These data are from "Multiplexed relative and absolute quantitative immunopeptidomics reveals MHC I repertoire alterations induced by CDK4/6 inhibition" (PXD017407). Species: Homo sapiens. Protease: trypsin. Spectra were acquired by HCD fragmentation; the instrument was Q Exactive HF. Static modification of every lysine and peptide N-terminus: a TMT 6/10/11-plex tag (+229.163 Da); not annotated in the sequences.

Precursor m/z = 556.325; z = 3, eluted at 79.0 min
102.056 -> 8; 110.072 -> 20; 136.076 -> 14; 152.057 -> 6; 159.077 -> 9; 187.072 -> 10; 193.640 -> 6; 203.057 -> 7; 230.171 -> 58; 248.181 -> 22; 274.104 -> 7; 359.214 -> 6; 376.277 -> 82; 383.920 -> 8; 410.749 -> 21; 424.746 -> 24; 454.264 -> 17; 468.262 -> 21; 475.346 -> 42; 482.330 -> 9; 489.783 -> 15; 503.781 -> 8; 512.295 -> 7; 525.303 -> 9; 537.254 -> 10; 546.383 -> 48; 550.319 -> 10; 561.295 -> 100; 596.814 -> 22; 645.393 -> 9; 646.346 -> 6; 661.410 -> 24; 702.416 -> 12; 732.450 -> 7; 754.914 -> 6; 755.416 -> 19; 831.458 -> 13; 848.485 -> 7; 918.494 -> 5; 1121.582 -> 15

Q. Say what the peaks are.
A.
| m/z | ion |
|---|---|
| 102.056 | E immonium |
| 136.076 | Y immonium |
| 159.077 | internal SA |
| 187.072 | internal GE |
| 193.640 | b1^2 |
| 230.171 | tag ion |
| 274.104 | internal GES |
| 376.277 | y1 |
| 424.746 | b5^2 |
| 468.262 | b6^2 |
| 475.346 | y2 |
| 482.330 | b2-NH3 |
| 503.781 | b7^2 |
| 546.383 | y3 |
| 550.319 | precursor-H2O^3 |
| 561.295 | b8^2 |
| 596.814 | b9^2 |
| 645.393 | b3-NH3 |
| 646.346 | b10^2 |
| 661.410 | y4 |
| 702.416 | b4-NH3 |
| 732.450 | y5 |
| 831.458 | b5-NH3 |
| 848.485 | b5 |
| 918.494 | b6-NH3 |
| 1121.582 | b8 |

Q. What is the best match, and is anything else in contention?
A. RIYGESADAVK, firm

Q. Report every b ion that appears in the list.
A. b1, b5, b6, b7, b8, b9 and b10.

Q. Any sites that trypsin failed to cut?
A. The number of missed sites is 1: after R1.

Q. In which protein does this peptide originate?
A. RNA-binding protein FXR1 (FXR1, P51114), residues 263 to 273.

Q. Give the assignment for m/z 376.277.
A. The peak at m/z 376.277 is the ion y1, which here means the last residue (K), charge 1+.